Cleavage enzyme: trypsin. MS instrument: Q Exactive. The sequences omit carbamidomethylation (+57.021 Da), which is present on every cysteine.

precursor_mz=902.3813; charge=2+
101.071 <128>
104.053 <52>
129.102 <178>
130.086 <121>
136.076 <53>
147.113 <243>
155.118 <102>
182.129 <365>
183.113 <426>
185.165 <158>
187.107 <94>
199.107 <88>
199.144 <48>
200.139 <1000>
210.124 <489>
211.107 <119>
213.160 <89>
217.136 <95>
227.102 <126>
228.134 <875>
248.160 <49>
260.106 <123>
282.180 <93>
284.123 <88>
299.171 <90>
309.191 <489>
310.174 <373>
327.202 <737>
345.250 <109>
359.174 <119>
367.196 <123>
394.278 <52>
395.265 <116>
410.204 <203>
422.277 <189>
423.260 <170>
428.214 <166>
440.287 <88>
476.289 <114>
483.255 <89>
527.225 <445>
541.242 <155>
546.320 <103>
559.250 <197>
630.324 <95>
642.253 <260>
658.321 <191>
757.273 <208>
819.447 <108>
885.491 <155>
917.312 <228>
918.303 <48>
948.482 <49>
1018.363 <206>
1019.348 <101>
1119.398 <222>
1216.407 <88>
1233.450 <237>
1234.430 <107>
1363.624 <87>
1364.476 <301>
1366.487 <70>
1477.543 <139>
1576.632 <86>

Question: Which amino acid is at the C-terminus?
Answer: Lysine (K).

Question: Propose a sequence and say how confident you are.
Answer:
* QVVIMNTTCDDCGYK (0.90)

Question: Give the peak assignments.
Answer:
147.113: y1 +K
310.174: y2 +Y
367.196: y3 +G
527.225: y4 +C
642.253: y5 +D
757.273: y6 +D
917.312: y7 +C
1018.363: y8 +T
1119.398: y9 +T
1233.450: y10 +N
1364.476: y11 +M
1576.632: y13 +VI
228.134: b2 +QV
327.202: b3 +V
440.287: b4 +I
129.102: y1-H2O
130.086: y1-NH3
1216.407: y10-NH3
210.124: b2-H2O
211.107: b2-NH3
309.191: b3-H2O
422.277: b4-H2O
423.260: b4-NH3
101.071: a1
200.139: a2
185.165: int VI-CO
199.144: int VV
213.160: int VI
359.174: int IMN
104.053: M immonium
136.076: Y immonium

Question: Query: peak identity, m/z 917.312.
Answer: m/z 917.312 is due to y7, that is, the last 7 residues (CDDCGYK), charge 1+.

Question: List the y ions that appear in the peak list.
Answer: y1, y2, y3, y4, y5, y6, y7, y8, y9, y10, y11 and y13.